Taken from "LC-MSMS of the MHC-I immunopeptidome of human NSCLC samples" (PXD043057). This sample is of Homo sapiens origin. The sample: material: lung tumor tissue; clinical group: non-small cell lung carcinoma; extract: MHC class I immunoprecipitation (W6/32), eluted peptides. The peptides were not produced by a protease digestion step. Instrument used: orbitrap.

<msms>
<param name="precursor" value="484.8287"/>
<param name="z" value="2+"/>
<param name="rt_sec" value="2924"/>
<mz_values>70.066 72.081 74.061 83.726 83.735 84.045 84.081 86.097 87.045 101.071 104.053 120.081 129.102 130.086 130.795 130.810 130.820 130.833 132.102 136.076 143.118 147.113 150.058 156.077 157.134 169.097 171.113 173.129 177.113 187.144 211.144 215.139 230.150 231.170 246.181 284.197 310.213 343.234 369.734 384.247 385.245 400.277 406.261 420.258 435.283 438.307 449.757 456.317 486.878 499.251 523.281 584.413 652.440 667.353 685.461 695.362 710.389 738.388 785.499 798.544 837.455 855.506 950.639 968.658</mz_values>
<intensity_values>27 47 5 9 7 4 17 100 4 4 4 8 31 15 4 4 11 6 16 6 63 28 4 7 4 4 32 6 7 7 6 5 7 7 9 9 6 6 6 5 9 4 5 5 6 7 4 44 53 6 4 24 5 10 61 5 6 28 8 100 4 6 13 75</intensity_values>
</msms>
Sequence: GLLTKPIVK (99%)
Chemical formula: C46H85N11O11
Precursor error: -0.2 ppm
Intensity explained: 63%
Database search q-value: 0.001
Order not fixed by the main ion series: G1-L2, P6-I7
Explained peaks: [(147.113, "y(1)"), (246.181, "y(2)"), (456.317, "y(4)"), (584.413, "y(5)"), (685.461, "y(6)"), (343.234, "y(6)²⁺"), (798.544, "y(7)"), (171.113, "b(2)"), (284.197, "b(3)"), (385.245, "b(4)"), (129.102, "y(1)-H2O"), (130.086, "y(1)-NH3"), (438.307, "y(4)-H2O"), (143.118, "a(2)"), (187.144, "internal-LT-CO"), (211.144, "internal-PI"), (215.139, "internal-LT"), (230.150, "internal-TK"), (310.213, "internal-PIV"), (70.066, "immonium P"), (72.081, "immonium V"), (74.061, "immonium T"), (84.081, "immonium K-NH3"), (86.097, "immonium L/I")]